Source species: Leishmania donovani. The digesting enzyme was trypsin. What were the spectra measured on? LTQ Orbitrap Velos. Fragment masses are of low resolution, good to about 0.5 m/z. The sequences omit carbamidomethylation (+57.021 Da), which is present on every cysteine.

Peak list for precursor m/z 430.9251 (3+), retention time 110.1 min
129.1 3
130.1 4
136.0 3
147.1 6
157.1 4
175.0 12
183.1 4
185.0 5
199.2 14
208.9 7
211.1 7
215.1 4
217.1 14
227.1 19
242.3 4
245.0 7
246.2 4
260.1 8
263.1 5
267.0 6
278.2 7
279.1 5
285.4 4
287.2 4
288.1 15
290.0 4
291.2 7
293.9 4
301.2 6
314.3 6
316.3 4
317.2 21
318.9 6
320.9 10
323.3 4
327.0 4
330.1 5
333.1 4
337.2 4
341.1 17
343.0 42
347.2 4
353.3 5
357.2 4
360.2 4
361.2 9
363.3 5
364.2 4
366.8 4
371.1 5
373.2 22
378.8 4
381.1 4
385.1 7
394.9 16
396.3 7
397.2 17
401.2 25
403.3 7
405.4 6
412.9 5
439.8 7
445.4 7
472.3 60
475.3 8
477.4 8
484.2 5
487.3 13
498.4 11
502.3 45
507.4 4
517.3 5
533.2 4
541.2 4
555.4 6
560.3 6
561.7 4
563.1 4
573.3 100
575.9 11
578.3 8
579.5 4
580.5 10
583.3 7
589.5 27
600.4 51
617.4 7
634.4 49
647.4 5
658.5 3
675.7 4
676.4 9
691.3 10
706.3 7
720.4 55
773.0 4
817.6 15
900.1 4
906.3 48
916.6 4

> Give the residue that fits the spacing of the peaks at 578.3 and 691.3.
Between the peaks lies a gap of 113.0, matching leucine or isoleucine (L/I), for which the residue mass is 113.1.

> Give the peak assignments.
y1 (175.0), y2 (288.1), y3 (401.2), y4 (472.3), y5 (600.4), y6^2 (357.2), y9^3 (361.2), y10^2 (589.5), b2 (211.1), b5 (578.3), b6 (691.3), b9^2 (502.3), y1-H2O (157.1), y10-H2O^2 (580.5), a2 (183.1), b5 13C (579.5)

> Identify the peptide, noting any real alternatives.
LPEHTLQALIR, 99%

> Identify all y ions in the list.
y1, y2, y3, y4, y5, y6, y9 and y10.

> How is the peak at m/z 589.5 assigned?
The peak at m/z 589.5 is y10^2: the last 10 residues (PEHTLQALIR), charge 2+.

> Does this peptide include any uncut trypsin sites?
Zero missed sites.

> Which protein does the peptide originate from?
Uncharacterized protein (CGC20_18300, A0A504XVR2), residues 345 to 355 (shared; other genes: 4).